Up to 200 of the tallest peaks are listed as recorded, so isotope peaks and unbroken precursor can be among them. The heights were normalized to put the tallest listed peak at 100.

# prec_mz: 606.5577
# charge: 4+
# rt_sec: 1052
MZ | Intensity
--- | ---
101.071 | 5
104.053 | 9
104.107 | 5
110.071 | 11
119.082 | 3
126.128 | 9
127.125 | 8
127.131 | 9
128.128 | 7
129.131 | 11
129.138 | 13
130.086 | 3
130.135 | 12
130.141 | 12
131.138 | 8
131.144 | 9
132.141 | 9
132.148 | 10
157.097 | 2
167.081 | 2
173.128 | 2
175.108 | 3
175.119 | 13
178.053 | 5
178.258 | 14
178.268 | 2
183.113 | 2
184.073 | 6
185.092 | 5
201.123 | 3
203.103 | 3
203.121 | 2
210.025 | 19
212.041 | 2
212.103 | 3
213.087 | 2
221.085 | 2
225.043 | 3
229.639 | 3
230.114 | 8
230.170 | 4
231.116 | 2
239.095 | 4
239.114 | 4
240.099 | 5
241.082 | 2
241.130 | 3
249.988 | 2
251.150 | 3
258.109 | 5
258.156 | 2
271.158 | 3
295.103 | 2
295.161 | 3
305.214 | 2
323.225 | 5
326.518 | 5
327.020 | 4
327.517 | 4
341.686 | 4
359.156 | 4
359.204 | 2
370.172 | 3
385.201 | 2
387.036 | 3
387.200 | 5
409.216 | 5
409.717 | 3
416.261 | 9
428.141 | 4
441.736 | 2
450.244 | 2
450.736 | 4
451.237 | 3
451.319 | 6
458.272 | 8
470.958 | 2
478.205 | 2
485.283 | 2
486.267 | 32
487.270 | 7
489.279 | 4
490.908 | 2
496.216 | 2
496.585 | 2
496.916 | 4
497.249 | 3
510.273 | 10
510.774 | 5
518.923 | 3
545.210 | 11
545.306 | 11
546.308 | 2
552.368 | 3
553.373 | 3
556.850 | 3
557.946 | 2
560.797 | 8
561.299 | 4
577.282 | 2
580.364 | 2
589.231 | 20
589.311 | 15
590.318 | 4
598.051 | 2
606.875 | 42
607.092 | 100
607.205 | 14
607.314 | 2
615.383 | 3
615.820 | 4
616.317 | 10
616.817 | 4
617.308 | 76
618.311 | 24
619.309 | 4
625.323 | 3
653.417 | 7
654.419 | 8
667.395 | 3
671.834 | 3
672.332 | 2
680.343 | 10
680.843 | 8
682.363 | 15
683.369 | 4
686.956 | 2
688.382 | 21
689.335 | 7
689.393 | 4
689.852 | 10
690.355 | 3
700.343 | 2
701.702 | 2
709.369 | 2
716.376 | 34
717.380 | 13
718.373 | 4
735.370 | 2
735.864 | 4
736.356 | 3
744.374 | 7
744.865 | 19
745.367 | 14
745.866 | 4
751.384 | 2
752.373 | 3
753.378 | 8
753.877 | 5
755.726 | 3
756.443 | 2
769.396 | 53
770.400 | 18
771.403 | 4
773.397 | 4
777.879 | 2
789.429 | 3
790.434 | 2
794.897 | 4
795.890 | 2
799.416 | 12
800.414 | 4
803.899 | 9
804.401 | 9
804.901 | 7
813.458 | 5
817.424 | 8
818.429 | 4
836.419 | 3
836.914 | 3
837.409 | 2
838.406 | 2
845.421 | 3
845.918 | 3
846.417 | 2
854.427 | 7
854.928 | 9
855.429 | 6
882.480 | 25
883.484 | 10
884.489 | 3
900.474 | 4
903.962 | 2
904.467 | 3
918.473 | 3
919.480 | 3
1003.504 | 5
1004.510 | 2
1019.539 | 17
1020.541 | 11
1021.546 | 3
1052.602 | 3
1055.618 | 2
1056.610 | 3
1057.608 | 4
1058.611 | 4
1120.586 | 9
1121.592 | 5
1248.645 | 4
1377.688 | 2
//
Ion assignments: y1 (175.119), y3 (416.261), y4 (545.306), y5 (682.363), y5²⁺ (341.686), y6 (769.396), y6²⁺ (385.201), y7 (882.480), y8 (1019.539), y8²⁺ (510.273), y9 (1120.586), y9²⁺ (560.797), y10 (1248.645), y11 (1377.688), y12²⁺ (753.378), y13²⁺ (803.899), y14²⁺ (854.427), y15²⁺ (903.962), b2 (258.156), b3 (387.200), b4 (486.267), b5 (617.308), b6 (716.376), b7 (817.424), b7²⁺ (409.216), b8 (918.473), y6-H2O (751.384), y6-NH3 (752.373), y10-H2O²⁺ (615.820), y10-NH3²⁺ (616.317), y11-H2O²⁺ (680.343), y12-H2O²⁺ (744.374), y12-NH3²⁺ (744.865), y13-H2O²⁺ (794.897), y14-H2O²⁺ (845.421), y14-NH3²⁺ (845.918), b2-NH3 (241.130), b3-NH3 (370.172), b7-H2O (799.416), b8-H2O²⁺ (450.736), a3 (359.204), a4 (458.272), a5 (589.311), a6 (688.382), a7 (789.429), internal VT-CO (173.128), internal TT-CO (175.108), internal VT-H2O (183.113), internal TT-H2O (185.092), internal VT (201.123), internal TT (203.103), internal VM-CO (203.121), internal TQ-H2O (212.103), internal TQ (230.114), internal VM (231.116), internal TH (239.114), internal QE-H2O (240.099), internal HI (251.150), internal QE (258.109), internal TQE (359.156), internal EQTH (496.216), imm. Q (101.071), imm. M (104.053), imm. H (110.071), reporter ion (126.128), reporter ion (127.125), reporter ion (127.131), reporter ion (128.128), reporter ion (129.131), reporter ion (129.138), reporter ion (130.135), reporter ion (130.141), reporter ion (131.138), reporter ion (131.144), reporter ion (132.141), reporter ion (132.148), b7²⁺ M+1 (409.717), b8-H2O²⁺ M+1 (451.237), b4 M+1 (487.270), y8²⁺ M+1 (510.774), y4 M+1 (546.308), y9²⁺ M+1 (561.299), a5 M+1 (590.318), y10-NH3²⁺ M+1 (616.817), b5 M+1 (618.311), b5 M+2 (619.309), y11-H2O²⁺ M+1 (680.843), y5 M+1 (683.369), b6 M+1 (717.380), y12-NH3²⁺ M+1 (745.367), y12-NH3²⁺ M+2 (745.866), y12²⁺ M+1 (753.877), y6 M+1 (770.400), y6 M+2 (771.403), a7 M+1 (790.434), b7-H2O M+1 (800.414), y13²⁺ M+1 (804.401), y13²⁺ M+2 (804.901), b7 M+1 (818.429), y14-NH3²⁺ M+1 (846.417), y14²⁺ M+1 (854.928), y14²⁺ M+2 (855.429), y7 M+1 (883.484), y7 M+2 (884.489), y15²⁺ M+1 (904.467), b8 M+1 (919.480), y8 M+1 (1020.541), y8 M+2 (1021.546), y9 M+1 (1121.592)
Candidates:
1. TREVMVTTQEQTHISHEQIR, high
Modifications: none
Calculated mass: 2422.2023 Da
Precursor error: -0.3 ppm
Species: Mus musculus
Order not fixed by the main ion series: T1-R2, Q18-I19

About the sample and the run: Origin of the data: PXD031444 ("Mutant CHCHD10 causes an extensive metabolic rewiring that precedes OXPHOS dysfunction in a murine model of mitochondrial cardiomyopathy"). The sample material stems from Mus musculus. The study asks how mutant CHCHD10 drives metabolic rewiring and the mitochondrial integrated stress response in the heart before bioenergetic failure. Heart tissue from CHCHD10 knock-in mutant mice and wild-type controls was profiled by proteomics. Conditions of this sample: material: heart. Protease for the digest: trypsin. The spectra come from Orbitrap Fusion Lumos, and fragmentation was by HCD.